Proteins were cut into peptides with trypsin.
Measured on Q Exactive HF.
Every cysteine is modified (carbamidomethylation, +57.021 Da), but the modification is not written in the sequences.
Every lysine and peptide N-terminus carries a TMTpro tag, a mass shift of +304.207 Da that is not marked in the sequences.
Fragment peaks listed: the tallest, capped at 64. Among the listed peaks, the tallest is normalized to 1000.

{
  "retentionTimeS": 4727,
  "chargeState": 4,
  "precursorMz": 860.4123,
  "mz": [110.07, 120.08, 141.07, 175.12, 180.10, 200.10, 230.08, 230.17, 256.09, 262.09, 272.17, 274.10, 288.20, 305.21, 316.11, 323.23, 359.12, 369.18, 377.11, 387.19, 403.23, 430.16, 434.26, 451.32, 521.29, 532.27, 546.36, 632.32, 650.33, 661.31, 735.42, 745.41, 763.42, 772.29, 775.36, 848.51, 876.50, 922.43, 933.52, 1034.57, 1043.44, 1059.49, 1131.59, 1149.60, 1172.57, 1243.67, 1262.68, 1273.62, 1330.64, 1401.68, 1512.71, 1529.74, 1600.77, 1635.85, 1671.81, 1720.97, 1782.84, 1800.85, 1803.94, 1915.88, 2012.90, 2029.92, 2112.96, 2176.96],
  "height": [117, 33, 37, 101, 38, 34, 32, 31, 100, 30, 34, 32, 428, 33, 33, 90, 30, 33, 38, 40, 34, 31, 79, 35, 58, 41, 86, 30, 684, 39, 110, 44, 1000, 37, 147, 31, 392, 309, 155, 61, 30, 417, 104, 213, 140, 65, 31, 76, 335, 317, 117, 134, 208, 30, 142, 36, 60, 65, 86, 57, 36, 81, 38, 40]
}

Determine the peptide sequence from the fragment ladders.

In neutral form, the 4+ precursor at m/z 860.4123 has a mass of 3437.620 Da.

Reading from the C-terminal end, the y series starts at water plus a proton (19.018):
y1 175.12: +156.10 = R
y2 288.20: +113.08 = L/I
y3 403.23: +115.03 = D
y4 532.27: +129.04 = E
y5 661.31: +129.04 = E
y6 775.36: +114.05 = N
y7 922.43: +147.07 = F
y8 1059.49: +137.06 = H
y9 1172.57: +113.08 = L/I
y10 1273.62: +101.05 = T
y11 1330.64: +57.02 = G
y12 1401.68: +71.04 = A
y13 1529.74: +128.06 = Q
y14 1600.77: +71.03 = A
y15 1671.81: +71.04 = A
y16 1800.85: +129.04 = E
y17 1915.88: +115.03 = D
y18 2029.92: +114.04 = N
y19 2176.96: +147.04 = M(+15.99)
End of the y ladder to MH+: 1261.67 = an unassigned stretch

Reading from the N-terminal end, the b series starts at a proton (1.007):
b1 434.26: +433.25 = E with the terminal +304.21
b2 521.29: +87.03 = S
b3 650.33: +129.04 = E
b4 763.42: +113.09 = L/I
b5 876.50: +113.08 = L/I
b6 933.52: +57.02 = G
b7 1034.57: +101.05 = T
b8 1149.60: +115.03 = D
b9 1262.68: +113.08 = L/I

matched_peptide = ESELLGTDLM(ox)NDEAAQAGTLHFNEEDLR; calculated_mass = 3437.622 Da. The masses do not tell L from I, so that choice is not read from the ladders.

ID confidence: 99%
Peak labels: 763.42 = b4, 650.33 = b3, 288.20 = y2, 1059.49 = y8, 876.50 = b5, 1330.64 = y11, 1401.68 = y12, 922.43 = y7, 1149.60 = b8, 1600.77 = y14, 933.52 = b6, 775.36 = y6, 1671.81 = y15, 1172.57 = y9, 1529.74 = y13, 1512.71 = y13-17, 110.07 = H immonium, 735.42 = a4, 1131.59 = b8-18, 175.12 = y1, 256.09 = GTD-18 internal, 2029.92 = y18, 434.26 = b1, 1273.62 = y10, 1800.85 = y16, 1034.57 = b7, 1782.84 = y16-18, 521.29 = b2, 1915.88 = y17, 745.41 = b4-18, 532.27 = y4, 387.19 = LGTD internal, 2176.96 = y19, 661.31 = y5, 2112.96 = y19-64, 377.11 = M(ox)ND internal, 2012.90 = y18-17, 200.10 = AQ internal, 403.23 = y3, 316.11 = DEA internal, 120.08 = F immonium, 305.21 = intact tag, 230.08 = ND internal, 274.10 = GTD internal, 430.16 = NDEA internal, 1262.68 = b9, 848.51 = a5, 632.32 = b3-18, 359.12 = NDE internal, 262.09 = M(ox)N internal